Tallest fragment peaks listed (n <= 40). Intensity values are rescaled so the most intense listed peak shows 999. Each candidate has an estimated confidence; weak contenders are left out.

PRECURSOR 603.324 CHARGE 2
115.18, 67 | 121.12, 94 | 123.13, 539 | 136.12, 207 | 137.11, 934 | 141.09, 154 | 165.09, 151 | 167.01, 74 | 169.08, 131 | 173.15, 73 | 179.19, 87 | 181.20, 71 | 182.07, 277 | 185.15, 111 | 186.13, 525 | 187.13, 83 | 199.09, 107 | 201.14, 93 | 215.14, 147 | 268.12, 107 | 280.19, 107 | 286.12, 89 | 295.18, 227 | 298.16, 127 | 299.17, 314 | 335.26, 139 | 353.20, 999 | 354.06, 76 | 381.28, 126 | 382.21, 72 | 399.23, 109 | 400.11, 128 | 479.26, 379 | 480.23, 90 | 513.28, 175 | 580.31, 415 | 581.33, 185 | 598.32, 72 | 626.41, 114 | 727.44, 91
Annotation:
mz,ion
182.07,y1 +Y
295.18,y2 +L
382.21,y3 +S
479.26,y4 +P
580.31,y5 +T
186.13,b2 +GQ
299.17,b3 +I
626.41,b6 +IDV
727.44,b7 +T
165.09,y1-NH3
169.08,b2-NH3
598.32,a6
136.12,Imm-Y
480.23,y4 isotope
581.33,y5 isotope
Top hit: GQIIDVTPSLY, 50% or GQIIDVTPSIY, 50%
Observed mass: 1204.633 Da

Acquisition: Proteins were proteolysed with trypsin. For these measurements the instrument was Orbitrap Fusion and fragmentation was done by HCD. Fragment masses are of low resolution, good to about 0.5 m/z.